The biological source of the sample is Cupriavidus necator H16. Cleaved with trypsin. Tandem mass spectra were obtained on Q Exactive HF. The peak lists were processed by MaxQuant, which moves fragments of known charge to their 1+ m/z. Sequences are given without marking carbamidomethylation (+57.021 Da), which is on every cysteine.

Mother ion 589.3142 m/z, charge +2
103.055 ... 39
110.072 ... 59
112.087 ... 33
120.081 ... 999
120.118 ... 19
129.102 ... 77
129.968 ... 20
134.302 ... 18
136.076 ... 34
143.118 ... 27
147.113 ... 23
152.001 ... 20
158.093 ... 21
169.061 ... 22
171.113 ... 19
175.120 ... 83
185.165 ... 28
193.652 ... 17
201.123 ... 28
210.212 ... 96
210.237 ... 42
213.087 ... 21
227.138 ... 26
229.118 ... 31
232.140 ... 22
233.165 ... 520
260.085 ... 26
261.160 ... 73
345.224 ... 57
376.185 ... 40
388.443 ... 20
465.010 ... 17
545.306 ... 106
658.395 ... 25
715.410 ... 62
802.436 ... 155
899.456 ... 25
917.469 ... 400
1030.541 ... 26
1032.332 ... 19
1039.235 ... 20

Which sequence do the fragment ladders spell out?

Precursor at m/z 589.3142 and 2+, hence neutral mass 1176.614 Da.

Reading from the C-terminal end, the y series starts at water plus a proton (19.018):
y1 175.120: +156.102 = R
y2 232.140: +57.020 = G
y3 345.224: +113.084 = L/I
y5 545.306: +200.082 = perhaps A + E (order unknown)
y6 658.395: +113.089 = L/I
y7 715.410: +57.015 = G
y8 802.436: +87.026 = S
y9 917.469: +115.033 = D
y10 1030.541: +113.072 = L/I
Last y ion to MH+: 147.08 = F

b series, N-terminal end first, starting from the mass of a proton (1.007):
b2 261.160: +260.153 = perhaps F + L/I (order unknown)
b3 376.185: +115.025 = D

Sequence with mass gaps: FLDSGL[200.082 Da]LGR. L is written for L/I.

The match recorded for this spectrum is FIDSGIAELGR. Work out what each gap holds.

AE accounts for the 200.082 gap (calc. 200.080).
The peptide's calculated mass is 1176.614 Da.

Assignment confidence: 0.99
Matched peaks:
* 112.09 = imm. R-NH3
* 120.08 = imm. F
* 143.12 = int(GI-CO)
* 158.09 = y1-NH3
* 171.11 = int(GI)
* 175.12 = y1
* 201.12 = int(ID-CO)
* 229.12 = int(ID)
* 232.14 = y2
* 233.17 = a2
* 260.09 = int(DSG)
* 261.16 = b2
* 345.22 = y3
* 376.19 = b3
* 545.31 = y5
* 658.40 = y6
* 715.41 = y7
* 802.44 = y8
* 899.46 = y9-H2O
* 917.47 = y9
* 1030.54 = y10